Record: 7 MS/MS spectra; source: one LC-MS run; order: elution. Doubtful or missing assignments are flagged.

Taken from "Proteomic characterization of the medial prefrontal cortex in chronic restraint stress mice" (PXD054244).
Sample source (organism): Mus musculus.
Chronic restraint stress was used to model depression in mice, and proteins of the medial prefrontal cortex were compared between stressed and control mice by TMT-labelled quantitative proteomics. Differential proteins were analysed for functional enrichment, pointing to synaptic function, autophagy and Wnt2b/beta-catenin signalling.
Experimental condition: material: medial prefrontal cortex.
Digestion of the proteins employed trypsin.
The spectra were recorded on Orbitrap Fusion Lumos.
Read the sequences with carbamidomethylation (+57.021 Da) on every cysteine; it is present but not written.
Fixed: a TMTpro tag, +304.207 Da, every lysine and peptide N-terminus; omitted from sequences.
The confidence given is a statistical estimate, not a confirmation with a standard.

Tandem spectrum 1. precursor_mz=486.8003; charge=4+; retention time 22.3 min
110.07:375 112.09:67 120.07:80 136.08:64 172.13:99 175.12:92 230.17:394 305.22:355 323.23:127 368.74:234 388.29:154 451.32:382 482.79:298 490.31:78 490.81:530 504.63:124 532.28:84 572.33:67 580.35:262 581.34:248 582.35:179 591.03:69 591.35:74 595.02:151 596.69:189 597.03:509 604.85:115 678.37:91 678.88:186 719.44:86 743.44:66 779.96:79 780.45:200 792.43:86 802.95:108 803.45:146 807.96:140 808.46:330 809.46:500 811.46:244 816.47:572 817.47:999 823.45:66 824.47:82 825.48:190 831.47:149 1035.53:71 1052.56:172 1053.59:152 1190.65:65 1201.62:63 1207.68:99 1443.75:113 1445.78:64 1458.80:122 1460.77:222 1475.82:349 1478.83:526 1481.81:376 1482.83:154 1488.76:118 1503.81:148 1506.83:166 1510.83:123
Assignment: KGADLDREK [secure, 99%]
Molecular formula: C66[13C]21H149N17[15N]6O25
Matched intensity: 19%
Measured neutral mass: 1943.172 Da
Annotated peaks:
- 112.09: imm(R-NH3)
- 305.22: intact tag
- 368.74: y3 2+
- 451.32: y1
- 482.79: y5 2+
- 490.81: b4 2+
- 580.35: y2
- 604.85: b6 2+
- 719.44: y3-NH3
- 1190.65: y8-NH3
- 1207.68: y8

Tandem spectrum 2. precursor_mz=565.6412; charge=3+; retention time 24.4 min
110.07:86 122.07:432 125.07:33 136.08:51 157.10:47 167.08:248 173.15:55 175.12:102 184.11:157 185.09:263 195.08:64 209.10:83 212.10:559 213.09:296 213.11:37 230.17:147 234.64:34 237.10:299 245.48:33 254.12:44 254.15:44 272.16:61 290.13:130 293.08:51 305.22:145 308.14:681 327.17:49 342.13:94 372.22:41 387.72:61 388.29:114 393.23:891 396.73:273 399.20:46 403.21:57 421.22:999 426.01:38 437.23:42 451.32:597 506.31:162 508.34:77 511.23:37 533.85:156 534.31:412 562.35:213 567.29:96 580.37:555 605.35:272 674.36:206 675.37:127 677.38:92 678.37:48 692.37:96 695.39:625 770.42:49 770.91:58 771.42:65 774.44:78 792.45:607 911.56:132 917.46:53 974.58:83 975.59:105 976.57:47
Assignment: VASETEAMVLGQR [favoured, 70%]
Measured neutral mass: 1693.902 Da
Annotated peaks:
- 175.12: y1
- 305.22: intact tag
- 387.72: y7 2+
- 562.35: b3
- 567.29: y10 2+
- 774.44: y7
- 792.45: b5

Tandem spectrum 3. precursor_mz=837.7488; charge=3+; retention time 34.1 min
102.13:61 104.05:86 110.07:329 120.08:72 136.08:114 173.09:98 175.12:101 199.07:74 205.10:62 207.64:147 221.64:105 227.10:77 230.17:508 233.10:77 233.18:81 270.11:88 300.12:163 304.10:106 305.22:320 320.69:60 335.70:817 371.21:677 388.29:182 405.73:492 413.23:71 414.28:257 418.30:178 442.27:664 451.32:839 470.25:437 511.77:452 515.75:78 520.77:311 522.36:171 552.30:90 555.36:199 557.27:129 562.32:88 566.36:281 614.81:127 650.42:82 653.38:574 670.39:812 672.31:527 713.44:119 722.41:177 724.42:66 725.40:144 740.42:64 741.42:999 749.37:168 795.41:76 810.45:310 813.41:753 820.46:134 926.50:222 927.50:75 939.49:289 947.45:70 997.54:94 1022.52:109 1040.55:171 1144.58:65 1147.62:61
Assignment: HLDQIM[+15.9949]MCSMYGICK [favoured, 80%] / HLDQIMM[+15.9949]CSMYGICK [outside chance, 5%]
Measured neutral mass: 2510.225 Da
Annotated peaks for the first candidate:
- 104.05: imm(M)
- 110.07: imm(H)
- 136.08: imm(Y)
- 221.64: b1 2+
- 305.22: intact tag
- 335.70: b3 2+
- 414.28: a1
- 442.27: b1
- 451.32: y1
- 555.36: b2
- 670.39: b3
- 927.50: y5-NH3
- 1040.55: b6-H2O
- 1144.58: y7-H2O

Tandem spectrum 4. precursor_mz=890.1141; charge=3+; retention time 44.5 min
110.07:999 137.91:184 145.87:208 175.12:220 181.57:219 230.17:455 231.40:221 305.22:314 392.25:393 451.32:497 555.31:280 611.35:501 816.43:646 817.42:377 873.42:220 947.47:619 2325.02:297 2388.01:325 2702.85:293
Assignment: SYFNMIEGQGHGAVFDCK [probable, 90%]
Molecular formula: C106[13C]14H180N26[15N]4O34S2
Matched intensity: 58%
Measured neutral mass: 2667.320 Da
Annotated peaks:
- 110.07: imm(H)
- 305.22: intact tag
- 392.25: b1
- 451.32: y1
- 555.31: b2
- 611.35: y2
- 816.43: b4
- 947.47: b5

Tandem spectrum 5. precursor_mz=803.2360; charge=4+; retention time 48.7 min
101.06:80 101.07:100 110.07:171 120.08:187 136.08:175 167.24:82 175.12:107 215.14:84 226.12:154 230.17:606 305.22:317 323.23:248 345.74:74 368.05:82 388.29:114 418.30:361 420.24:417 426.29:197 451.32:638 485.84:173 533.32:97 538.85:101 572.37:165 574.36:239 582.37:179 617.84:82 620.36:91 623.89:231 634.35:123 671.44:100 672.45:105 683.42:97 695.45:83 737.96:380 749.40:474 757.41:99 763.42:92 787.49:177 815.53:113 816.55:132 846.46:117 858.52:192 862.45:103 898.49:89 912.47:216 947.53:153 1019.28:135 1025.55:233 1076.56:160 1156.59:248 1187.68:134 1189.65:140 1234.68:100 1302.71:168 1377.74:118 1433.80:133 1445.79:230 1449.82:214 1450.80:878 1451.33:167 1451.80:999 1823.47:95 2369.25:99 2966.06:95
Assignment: KNPQAVLDVLEFYNSKK [secure, 99%]
Molecular formula: C123[13C]28H245N27[15N]8O39
Matched intensity: 24%
Measured neutral mass: 3208.915 Da
Annotated peaks:
- 101.07: imm(Q)
- 120.08: imm(F)
- 136.08: imm(Y)
- 305.22: intact tag
- 426.29: b2 2+
- 451.32: y1
- 485.84: y3 2+
- 538.85: b4 2+
- 574.36: b5 2+
- 623.89: b6 2+
- 671.44: b7-H2O 2+
- 737.96: b8 2+
- 787.49: b9 2+

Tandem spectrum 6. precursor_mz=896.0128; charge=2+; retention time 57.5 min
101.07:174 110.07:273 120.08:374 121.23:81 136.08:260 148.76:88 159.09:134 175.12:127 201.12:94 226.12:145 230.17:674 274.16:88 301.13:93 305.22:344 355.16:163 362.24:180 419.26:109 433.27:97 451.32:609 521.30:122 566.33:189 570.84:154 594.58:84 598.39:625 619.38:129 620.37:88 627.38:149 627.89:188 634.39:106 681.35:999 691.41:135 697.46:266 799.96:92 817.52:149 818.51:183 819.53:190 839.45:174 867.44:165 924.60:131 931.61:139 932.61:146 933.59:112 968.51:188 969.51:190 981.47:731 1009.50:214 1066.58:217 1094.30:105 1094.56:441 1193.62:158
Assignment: GGFDWNLVFK [secure, 99%]
Molecular formula: C74[13C]14H129N15[15N]4O20
Matched intensity: 51%
Measured neutral mass: 1790.011 Da
Annotated peaks:
- 120.08: imm(F)
- 159.09: imm(W)
- 305.22: intact tag
- 362.24: b1
- 419.26: b2
- 451.32: y1
- 566.33: b3
- 598.39: y2
- 681.35: b4
- 697.46: y3
- 839.45: a5
- 867.44: b5
- 924.60: y5
- 981.47: b6
- 1094.56: b7
- 1193.62: b8

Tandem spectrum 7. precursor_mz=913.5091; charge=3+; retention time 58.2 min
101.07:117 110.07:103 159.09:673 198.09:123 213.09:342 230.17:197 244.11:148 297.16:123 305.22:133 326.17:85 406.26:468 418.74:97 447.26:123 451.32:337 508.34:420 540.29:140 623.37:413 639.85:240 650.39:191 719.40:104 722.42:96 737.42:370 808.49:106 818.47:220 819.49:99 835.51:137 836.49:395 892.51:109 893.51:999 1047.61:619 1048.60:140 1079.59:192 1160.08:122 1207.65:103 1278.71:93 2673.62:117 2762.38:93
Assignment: TPFSVGWQAVNTVPDLVDGK [secure, 99%]
Molecular formula: C113[13C]14H198N26[15N]4O36
Matched intensity: 75%
Measured neutral mass: 2737.505 Da
Annotated peaks:
- 101.07: imm(Q)
- 159.09: imm(W)
- 213.09: internal PD
- 244.11: internal GW
- 305.22: intact tag
- 326.17: internal PDL
- 406.26: b1
- 451.32: y1
- 508.34: y2
- 623.37: y3
- 650.39: b3
- 719.40: b4-H2O
- 737.42: b4
- 808.49: a5
- 818.47: b5-H2O
- 836.49: b5
- 893.51: b6
- 1047.61: y7
- 1079.59: b7
- 1207.65: b8